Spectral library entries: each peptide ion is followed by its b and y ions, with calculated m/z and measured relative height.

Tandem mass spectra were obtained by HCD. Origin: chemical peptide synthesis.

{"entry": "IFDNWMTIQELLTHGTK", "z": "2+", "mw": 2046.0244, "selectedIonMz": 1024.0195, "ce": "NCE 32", "peaks": {"147.1128": [72, "y1"], "248.1605": [62, "y2"], "261.1598": [276, "b2"], "305.1819": [382, "y3"], "376.1867": [214, "b3"], "442.2408": [562, "y4"], "490.2296": [254, "b4"], "543.2885": [593, "y5"], "620.8484": [25, "y11^2"], "656.3726": [337, "y6"], "676.3090": [257, "b5"], "686.3687": [65, "y12^2"], "769.4567": [298, "y7"], "779.4083": [65, "y13^2"], "807.3494": [69, "b6"], "836.4298": [53, "y14^2"], "893.9432": [66, "y15^2"], "898.4993": [315, "y8"], "967.4775": [33, "y16^2"], "1021.4811": [30, "b8"], "1026.5579": [630, "y9"], "1139.6418": [447, "y10"], "1240.6896": [1000, "y11"], "1278.5823": [28, "b10"], "1371.7301": [806, "y12"], "1557.8093": [150, "y13"], "1671.8523": [63, "y14"], "1786.8793": [71, "y15"]}}

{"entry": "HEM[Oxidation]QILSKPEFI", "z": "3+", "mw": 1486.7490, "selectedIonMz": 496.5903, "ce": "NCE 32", "peaks": {"132.1019": [268, "y1"], "207.5757": [50, "b3^2"], "267.1088": [196, "b2"], "271.6050": [145, "b4^2"], "279.1703": [200, "y2"], "328.1471": [30, "b5^2"], "414.1442": [203, "b3"], "505.2657": [684, "y4"], "542.2028": [1000, "b4"], "605.3002": [39, "b10^2"], "633.3607": [108, "y5"], "655.2868": [438, "b5"], "678.8345": [8, "b11^2"], "720.3926": [399, "y6"], "768.3709": [165, "b6"], "833.4767": [293, "y7"], "855.4029": [68, "b7"], "946.5608": [13, "y8"], "983.4979": [10, "b8"]}}

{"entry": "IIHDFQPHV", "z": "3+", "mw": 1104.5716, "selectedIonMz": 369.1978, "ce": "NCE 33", "peaks": {"118.0863": [47, "y1"], "176.6026": [17, "y3^2"], "182.6208": [9, "b3^2"], "227.1754": [13, "b2"], "240.1343": [44, "b4^2"], "240.6319": [8, "y4^2"], "255.1452": [713, "y2"], "352.1979": [1000, "y3"], "364.2343": [127, "b3"], "440.2090": [497, "y7^2"], "479.2613": [200, "b4"], "480.2565": [67, "y4"], "496.7511": [28, "y8^2"], "626.3297": [25, "b5"], "627.3250": [84, "y5"], "742.3519": [174, "y6"], "754.3882": [10, "b6"], "879.4108": [26, "y7"]}}

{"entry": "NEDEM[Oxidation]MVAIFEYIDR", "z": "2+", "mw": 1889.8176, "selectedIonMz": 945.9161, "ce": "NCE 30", "peaks": {"175.1190": [222, "y1"], "244.0928": [211, "b2"], "290.1459": [114, "y2"], "359.1198": [123, "b3"], "403.2299": [83, "y3"], "488.1623": [140, "b4"], "566.2933": [220, "y4"], "635.1978": [123, "b5"], "695.3359": [151, "y5"], "766.2382": [88, "b6"], "842.4043": [568, "y6"], "865.3066": [27, "b7"], "936.3438": [25, "b8"], "955.4883": [395, "y7"], "1026.5255": [1000, "y8"], "1125.5939": [421, "y9"], "1256.6344": [261, "y10"], "1403.6698": [58, "y11"], "1647.7393": [55, "y13"]}}